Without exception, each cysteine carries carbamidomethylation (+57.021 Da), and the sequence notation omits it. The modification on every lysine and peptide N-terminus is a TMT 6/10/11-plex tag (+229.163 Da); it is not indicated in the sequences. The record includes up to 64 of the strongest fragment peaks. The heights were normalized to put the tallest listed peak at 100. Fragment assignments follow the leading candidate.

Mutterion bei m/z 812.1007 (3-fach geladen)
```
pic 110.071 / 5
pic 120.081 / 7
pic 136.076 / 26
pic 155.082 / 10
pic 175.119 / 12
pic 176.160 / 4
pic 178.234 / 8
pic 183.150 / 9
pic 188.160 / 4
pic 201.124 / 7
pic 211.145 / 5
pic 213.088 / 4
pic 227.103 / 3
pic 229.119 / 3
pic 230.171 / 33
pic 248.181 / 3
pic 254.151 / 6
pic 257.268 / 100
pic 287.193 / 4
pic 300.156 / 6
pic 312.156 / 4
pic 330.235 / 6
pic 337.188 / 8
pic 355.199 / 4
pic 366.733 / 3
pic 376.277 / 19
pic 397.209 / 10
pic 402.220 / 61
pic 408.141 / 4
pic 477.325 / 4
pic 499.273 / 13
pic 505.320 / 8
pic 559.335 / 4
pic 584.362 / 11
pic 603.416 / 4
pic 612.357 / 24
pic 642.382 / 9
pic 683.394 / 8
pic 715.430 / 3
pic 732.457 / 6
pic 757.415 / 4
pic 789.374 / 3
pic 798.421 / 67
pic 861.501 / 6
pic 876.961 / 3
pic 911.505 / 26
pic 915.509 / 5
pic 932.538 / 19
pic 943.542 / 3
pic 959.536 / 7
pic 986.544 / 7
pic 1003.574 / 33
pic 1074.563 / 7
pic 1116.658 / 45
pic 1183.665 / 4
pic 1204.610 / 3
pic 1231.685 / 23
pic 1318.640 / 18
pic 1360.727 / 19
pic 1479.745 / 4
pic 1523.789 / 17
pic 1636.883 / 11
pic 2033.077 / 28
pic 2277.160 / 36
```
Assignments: y1 +R at 175.119; y3 +KA at 603.416; y4 +E at 732.457; y4++ at 366.733; y5 +E at 861.501; y6 +A at 932.538; y7 +A at 1003.574; y8 +I at 1116.658; y9 +D at 1231.685; y10 +E at 1360.727; y11 +Y at 1523.789; y12 +L at 1636.883; y16 at 2033.077; b1 +G at 287.193; b2 +D at 402.220; b3 +P at 499.273; b4 +I at 612.357; b5 +A at 683.394; b6 +D at 798.421; b7 +L at 911.505; b8 +Y at 1074.563; b10 +ED at 1318.640; y4-NH3 at 715.430; y6-NH3 at 915.509; y7-NH3 at 986.544; a4 at 584.362; int. PI-CO at 183.150; int. DL-CO at 201.124; int. PI at 211.145; int. DP at 213.088; int. DL at 229.119; int. IAD at 300.156; int. DPIA at 397.209; int. YED at 408.141; imm Y at 136.076; tag ion at 230.171
Best hit: GDPIADLYEDIAAEEKAR, firm, 99%
Formula: C101[13C]8H174N24[15N]2O36
Calculated monoisotopic mass: 2433.2793 Da
Precursor error: +0.4 ppm
Share of listed intensity explained: 68%
Cleavages seen: 16 of 17
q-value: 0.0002
Source protein: Protein CotJC (cotJC, Q45538)
Protein's organism: Bacillus subtilis
Precursor neutral mass: 2433.280 Da

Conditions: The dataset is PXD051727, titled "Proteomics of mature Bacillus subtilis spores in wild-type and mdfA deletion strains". Taxon: Bacillus subtilis PY79. The sample: strain: PY79; material: mature spores; extract: high pH reversed-phase peptide fraction; fraction: 2. The proteins had been digested by trypsin. Spectra were acquired on Orbitrap Fusion.